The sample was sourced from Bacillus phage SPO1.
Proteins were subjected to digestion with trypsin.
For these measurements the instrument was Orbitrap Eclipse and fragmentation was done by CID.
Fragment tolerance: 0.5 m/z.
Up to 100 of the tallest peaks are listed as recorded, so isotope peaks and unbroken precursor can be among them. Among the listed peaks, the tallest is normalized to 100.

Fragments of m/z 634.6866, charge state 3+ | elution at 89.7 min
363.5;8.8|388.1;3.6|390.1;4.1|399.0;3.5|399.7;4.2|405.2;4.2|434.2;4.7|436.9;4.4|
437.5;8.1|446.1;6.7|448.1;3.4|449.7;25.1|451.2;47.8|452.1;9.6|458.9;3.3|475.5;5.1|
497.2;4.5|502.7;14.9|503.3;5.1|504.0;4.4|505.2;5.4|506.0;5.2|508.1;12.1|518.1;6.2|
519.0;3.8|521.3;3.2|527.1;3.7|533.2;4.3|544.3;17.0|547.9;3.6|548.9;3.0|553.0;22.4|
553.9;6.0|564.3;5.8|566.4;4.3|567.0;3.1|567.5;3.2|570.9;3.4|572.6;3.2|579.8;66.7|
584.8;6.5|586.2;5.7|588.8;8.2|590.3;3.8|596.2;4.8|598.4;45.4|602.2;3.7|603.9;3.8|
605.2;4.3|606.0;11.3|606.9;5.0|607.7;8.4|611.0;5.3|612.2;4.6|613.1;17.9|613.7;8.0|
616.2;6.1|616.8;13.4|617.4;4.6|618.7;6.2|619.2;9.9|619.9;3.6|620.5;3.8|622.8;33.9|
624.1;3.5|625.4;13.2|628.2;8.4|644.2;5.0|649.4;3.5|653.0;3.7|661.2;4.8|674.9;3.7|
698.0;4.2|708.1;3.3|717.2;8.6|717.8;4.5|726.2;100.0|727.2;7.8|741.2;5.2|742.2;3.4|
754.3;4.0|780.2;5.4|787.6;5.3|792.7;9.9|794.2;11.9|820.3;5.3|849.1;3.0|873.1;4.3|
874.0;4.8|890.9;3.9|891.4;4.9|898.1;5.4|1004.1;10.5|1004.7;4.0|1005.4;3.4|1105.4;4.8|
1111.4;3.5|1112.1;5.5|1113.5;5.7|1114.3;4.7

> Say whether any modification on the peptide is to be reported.
Yes, a TMTpro tag on the N-terminus, oxidation on M11 and a TMTpro tag on K12.

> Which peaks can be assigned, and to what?
363.5 y(3) 2+, 449.7 y(5) 2+, 451.2 y(1), 452.1 y(1) isotope, 502.7 b(7) 2+, 544.3 b(8)-H2O 2+, 553.0 b(8) 2+, 579.8 b(9)-H2O 2+, 588.8 b(9) 2+, 598.4 y(2), 613.1 y(8) 2+, 717.2 b(11)-H2O 2+, 726.2 y(3), 727.2 y(3) isotope, 891.4 b(6), 1105.4 b(8)

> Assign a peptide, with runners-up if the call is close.
(+304.21)-GEEGTLLTAQM(+15.99)K(+304.21) (0.99)